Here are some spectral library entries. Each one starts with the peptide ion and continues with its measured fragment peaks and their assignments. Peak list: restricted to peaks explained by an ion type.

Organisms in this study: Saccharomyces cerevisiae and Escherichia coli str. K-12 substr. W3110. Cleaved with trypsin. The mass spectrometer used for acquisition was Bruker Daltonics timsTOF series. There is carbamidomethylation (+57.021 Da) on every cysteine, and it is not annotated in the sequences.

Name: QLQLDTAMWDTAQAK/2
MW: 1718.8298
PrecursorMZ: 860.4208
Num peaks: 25
242.148 25 b2
353.181 53 b3-NH3
357.177 11 int QLD
370.206 12 b3
417.247 13 y4
483.296 14 b4
518.292 21 y5
581.286 12 b5-NH3
598.321 14 b5
633.327 11 y6
682.333 19 b6-NH3
699.365 15 b6
753.375 13 b7-NH3
770.403 18 b7
801.385 19 y7-H2O
819.399 100 y7
884.419 12 b8-NH3
901.452 10 b8
950.440 43 y8
1021.473 82 y9
1122.518 23 y10
1123.525 31 y10 iso1
1237.551 78 y11
1350.629 54 y12
1478.696 46 y13
Match probability: 99%

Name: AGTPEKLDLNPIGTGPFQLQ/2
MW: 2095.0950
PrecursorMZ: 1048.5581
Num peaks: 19
632.344 2 y5
689.360 10 y6
697.390 2 b7
790.405 3 y7
829.416 2 y8-H2O
846.429 11 b17-NH3^2
918.980 3 b18^2
925.496 5 b9
1039.541 18 b10
1057.566 14 y10
1171.615 2 y11
1249.672 5 b12
1407.748 3 b14
1464.760 2 b15
1818.921 2 b18-H2O
1867.001 14 y17
1932.020 4 b19-H2O
1950.029 8 b19
2096.097 100 p
Match probability: 99%

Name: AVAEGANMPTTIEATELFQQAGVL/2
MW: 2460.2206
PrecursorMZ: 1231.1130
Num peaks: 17
359.227 30 y4
389.218 11 int LFQ
487.285 21 y5
499.250 6 b6
613.298 11 b7
615.355 18 y6
727.314 7 b8-NH3
744.328 100 b8
942.421 15 b10
1004.537 10 y9
1043.466 6 b11
1156.554 33 b12
1305.668 8 y12
1306.681 11 y12 iso1
2103.006 27 b20
2174.014 62 b21
2231.054 87 b22
Match probability: 99%